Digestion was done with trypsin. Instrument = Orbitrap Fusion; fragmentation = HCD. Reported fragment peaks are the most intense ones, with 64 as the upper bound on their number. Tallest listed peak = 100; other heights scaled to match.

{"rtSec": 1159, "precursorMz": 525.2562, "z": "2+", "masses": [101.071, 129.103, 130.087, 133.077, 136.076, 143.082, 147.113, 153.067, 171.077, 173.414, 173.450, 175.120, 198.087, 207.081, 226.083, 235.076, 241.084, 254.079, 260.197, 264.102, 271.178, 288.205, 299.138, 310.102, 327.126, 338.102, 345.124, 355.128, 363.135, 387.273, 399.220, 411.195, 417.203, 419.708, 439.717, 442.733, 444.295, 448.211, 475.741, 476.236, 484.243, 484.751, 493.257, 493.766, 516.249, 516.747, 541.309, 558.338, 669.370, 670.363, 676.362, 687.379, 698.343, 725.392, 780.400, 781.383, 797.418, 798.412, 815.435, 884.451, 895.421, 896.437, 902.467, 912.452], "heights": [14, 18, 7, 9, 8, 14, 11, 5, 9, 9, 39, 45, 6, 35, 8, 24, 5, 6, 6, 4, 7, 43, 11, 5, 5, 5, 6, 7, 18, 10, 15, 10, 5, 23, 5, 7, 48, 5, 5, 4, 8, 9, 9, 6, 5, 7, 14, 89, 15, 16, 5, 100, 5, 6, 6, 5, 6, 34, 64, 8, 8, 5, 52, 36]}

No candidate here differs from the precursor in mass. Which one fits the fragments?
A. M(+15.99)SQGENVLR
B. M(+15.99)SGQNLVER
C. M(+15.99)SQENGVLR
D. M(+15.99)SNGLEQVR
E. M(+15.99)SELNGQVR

Answer: C
b and y ion matches: 8 for A, 4 for B, 10 for C, 4 for D and 4 for E.

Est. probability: 99%
Peaks accounted for: immonium Q = 101.071, b2-CH4SO+ = 171.077, y1+ = 175.120, a2+ = 207.081, b2+ = 235.076, y2-NH3+ = 271.178, y2+ = 288.205, b3-CH4SO+ = 299.138, b3-H2O+ = 345.124, b3+ = 363.135, y3+ = 387.273, y7-H2O++ = 399.220, y8-H2O++ = 442.733, y4+ = 444.295, p-CH4SO++ = 493.257, p-H2O++ = 516.249, p-NH3++ = 516.747, y5-NH3+ = 541.309, y5+ = 558.338, y6-H2O+ = 669.370, y6+ = 687.379, y7-NH3+ = 798.412, y7+ = 815.435, y8+ = 902.467